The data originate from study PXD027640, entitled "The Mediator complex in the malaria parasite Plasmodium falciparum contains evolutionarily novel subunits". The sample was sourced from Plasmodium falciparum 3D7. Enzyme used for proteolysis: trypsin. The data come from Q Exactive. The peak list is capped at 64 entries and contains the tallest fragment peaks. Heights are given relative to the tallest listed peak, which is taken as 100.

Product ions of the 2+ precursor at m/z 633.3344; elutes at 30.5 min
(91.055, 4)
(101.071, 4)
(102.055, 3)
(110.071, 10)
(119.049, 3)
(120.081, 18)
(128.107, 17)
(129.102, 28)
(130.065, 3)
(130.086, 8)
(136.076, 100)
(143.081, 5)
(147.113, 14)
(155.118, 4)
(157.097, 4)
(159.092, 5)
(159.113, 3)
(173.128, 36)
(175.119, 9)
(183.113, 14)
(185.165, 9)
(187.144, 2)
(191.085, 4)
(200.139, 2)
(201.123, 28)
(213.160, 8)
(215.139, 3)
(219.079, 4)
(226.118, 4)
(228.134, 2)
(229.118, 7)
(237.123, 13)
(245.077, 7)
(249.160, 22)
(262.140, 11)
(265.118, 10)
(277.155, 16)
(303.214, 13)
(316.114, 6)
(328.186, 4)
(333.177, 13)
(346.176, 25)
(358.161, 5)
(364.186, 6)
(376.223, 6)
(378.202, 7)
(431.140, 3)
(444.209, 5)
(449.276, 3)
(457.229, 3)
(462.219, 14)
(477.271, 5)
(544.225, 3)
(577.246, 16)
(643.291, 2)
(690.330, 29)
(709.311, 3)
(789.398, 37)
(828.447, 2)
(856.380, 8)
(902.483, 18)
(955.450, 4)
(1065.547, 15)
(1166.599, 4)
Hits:
* VTYLVLDEADK: 0.99
Elemental formula: C57H92N12O20
Monoisotopic mass: 1264.6551 Da
Precursor mass error: -0.7 ppm
Share of listed intensity explained: 79%
Species: Plasmodium falciparum
Precursor neutral mass: 1264.654 Da
Residues the ladder does not order: none
Peaks accounted for:
136.076  immonium Y
789.398  y7
173.128  a2
690.330  y6
201.123  b2
129.102  y1-H2O
346.176  b3-H2O
249.160  int. YL-CO
902.483  y8
577.246  y5
277.155  int. YL
1065.547  y9
183.113  b2-H2O
462.219  y4
147.113  y1
237.123  int. TY-CO
333.177  y3
262.140  y2
265.118  int. TY
185.165  int. LV-CO
130.086  y1-NH3
213.160  int. LV
378.202  int. TYL
229.118  int. LD
245.077  int. DE
376.223  int. YLV
364.186  b3
316.114  int. DEA
444.209  y4-H2O
477.271  b4
358.161  int. LDE
1166.599  y10
328.186  int. VLD
102.055  immonium E
431.140  int. DEAD
449.276  a4
457.229  int. VLDE
Further peaks fit a co-eluting peptide: KIEEINTLVFMC[+57.0215]DKR [z=3] - y1 175.119, y2 303.214, y5 709.311, b7 828.447, y6 856.380, y7 955.450